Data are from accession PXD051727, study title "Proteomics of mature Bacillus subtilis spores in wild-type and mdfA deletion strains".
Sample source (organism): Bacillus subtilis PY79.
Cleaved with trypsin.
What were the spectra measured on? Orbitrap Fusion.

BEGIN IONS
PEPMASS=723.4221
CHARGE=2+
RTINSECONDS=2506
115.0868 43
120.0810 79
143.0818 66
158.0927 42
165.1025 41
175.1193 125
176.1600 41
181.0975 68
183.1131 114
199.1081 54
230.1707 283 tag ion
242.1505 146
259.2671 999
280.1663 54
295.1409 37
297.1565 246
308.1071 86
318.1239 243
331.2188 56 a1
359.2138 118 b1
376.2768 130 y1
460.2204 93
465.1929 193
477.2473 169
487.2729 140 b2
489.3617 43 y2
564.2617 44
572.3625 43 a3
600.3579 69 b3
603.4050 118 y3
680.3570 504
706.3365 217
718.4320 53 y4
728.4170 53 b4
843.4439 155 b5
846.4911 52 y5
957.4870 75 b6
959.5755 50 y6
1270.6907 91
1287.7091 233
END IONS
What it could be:
  (tmt)-EQLQDNLK(tmt)	secure
Modified residues: a TMT 6/10/11-plex tag on the N-terminus and a TMT 6/10/11-plex tag on K8
Explained intensity: 26%
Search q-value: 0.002
Source protein: Uncharacterized oxidoreductase YccK (yccK, P46905)